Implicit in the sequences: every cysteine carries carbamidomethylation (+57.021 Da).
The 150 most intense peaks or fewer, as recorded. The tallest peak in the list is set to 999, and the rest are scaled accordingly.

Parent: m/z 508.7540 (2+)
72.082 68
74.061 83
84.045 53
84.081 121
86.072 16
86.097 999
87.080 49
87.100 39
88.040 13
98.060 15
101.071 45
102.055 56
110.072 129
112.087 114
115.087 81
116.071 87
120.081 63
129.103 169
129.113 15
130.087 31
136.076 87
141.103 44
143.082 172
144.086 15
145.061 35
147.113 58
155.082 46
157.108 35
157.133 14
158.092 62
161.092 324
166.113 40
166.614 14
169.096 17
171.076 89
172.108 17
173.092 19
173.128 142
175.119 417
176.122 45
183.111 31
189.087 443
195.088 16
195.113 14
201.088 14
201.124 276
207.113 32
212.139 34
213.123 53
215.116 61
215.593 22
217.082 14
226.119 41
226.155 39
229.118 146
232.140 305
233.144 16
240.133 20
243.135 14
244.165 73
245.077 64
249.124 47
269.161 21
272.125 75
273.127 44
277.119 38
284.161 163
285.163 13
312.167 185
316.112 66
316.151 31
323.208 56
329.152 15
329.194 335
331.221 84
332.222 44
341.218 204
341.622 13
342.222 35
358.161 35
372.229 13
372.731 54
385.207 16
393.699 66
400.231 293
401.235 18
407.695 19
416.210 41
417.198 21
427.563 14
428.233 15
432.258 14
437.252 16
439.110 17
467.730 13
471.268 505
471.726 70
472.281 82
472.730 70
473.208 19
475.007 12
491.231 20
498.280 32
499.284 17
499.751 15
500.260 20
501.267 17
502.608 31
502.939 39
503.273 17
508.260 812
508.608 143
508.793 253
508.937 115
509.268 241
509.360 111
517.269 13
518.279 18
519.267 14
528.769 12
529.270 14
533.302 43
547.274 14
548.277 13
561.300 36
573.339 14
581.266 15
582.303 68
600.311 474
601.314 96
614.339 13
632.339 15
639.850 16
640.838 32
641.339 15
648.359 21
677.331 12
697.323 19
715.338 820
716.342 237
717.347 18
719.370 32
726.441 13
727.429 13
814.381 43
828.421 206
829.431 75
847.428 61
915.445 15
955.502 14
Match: TSIDEAAPGR (near certain, 99%)
PTMs: none | Calculated mass: 1015.4934 Da | Intensity explained: 62% | Bonds covered: 8 of 9 | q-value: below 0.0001 | From protein: Adenine phosphoribosyltransferase (apt, Q0RNU1) | Protein's organism: Frankia alni | Order not shown by the fragments: T1-S2
Matched peaks:
74.061: a1
84.045: Imm-E-H2O
86.097: Imm-L/I
87.100: Imm-L/I M+1
88.040: Imm-D
102.055: Imm-E
112.087: Imm-R-NH3
115.087: internal AA-CO
129.113: Imm-R
141.103: internal AP-CO
143.082: internal AA
144.086: internal AA M+1
155.082: internal PG
157.108: y1-H2O
158.092: y1-NH3
161.092: a2
169.096: internal AP
171.076: b2-H2O
173.092: internal EA-CO
173.128: internal SI-CO
175.119: y1
176.122: y1 M+1
183.111: internal SI-H2O
189.087: b2
201.088: internal EA
201.124: internal SI
215.116: y2-NH3
217.082: internal DE-CO
226.119: internal APG
229.118: internal ID
232.140: y2
233.144: y2 M+1
240.133: internal AAP
245.077: internal DE
272.125: internal EAA
284.161: b3-H2O
285.163: b3-H2O M+1
312.167: y3-NH3
316.112: internal DEA
316.151: internal SID
329.194: y3
358.161: internal IDE
400.231: y4
401.235: y4 M+1
417.198: b4
471.268: y5
499.751: parent-H2O++
582.303: y6-H2O
600.311: y6
601.314: y6 M+1
697.323: y7-H2O
715.338: y7
716.342: y7 M+1
717.347: y7 M+2
828.421: y8
829.431: y8 M+1

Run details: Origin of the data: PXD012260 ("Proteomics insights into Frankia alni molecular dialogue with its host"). Sample: Frankia alni ACN14a. Recorded for this sample: strain: ACN14a. Cleavage enzyme: trypsin. Mass spectrometer: Q Exactive.